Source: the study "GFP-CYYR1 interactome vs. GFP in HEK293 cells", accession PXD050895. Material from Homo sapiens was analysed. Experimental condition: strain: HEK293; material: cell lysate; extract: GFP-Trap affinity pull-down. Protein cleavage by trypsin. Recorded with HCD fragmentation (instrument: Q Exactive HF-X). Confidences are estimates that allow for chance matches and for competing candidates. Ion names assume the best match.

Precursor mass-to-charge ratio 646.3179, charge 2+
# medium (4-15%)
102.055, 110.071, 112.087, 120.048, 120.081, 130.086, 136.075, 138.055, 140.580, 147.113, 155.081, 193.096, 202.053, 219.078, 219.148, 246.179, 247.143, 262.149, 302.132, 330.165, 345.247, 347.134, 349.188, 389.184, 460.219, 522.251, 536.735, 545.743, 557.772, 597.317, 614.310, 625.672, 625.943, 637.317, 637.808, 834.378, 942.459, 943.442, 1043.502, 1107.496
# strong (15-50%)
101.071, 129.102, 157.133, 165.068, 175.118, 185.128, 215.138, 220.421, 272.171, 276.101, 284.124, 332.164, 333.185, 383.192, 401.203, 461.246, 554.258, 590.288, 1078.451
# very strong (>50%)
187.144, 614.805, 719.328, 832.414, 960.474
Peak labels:
* 101.071 = Imm-Q
* 102.055 = Imm-E
* 112.087 = Imm-R-NH3
* 157.133 = a2
* 175.118 = y1
* 185.128 = b2
* 262.149 = y2
* 332.164 = b3
* 333.185 = y3
* 389.184 = int(M(ox)QL)
* 460.219 = b4
* 461.246 = y4
* 545.743 = y9-NH3²⁺
* 554.258 = y9²⁺
* 590.288 = y5
* 637.317 = parent-H2O²⁺
* 637.808 = parent-NH3²⁺
* 719.328 = y6
* 832.414 = y7
* 942.459 = y8-H2O
* 943.442 = y8-NH3
* 960.474 = y8
Best match: LAM(ox)QLEEQASR
Estimated confidence: secure
Molecular formula: C52H90N16O20S; Calculated monoisotopic mass: 1290.6238 Da; Error: -2.0 ppm; Intensity explained: 40%; Bonds covered: 9 of 10; Protein match: Kinesin-like protein KIF2C (KIF2C, Q99661); Protein positions: 706-716; Species: Homo sapiens; Precursor neutral mass: 1290.621 Da; Residues the ladder does not order: L1-A2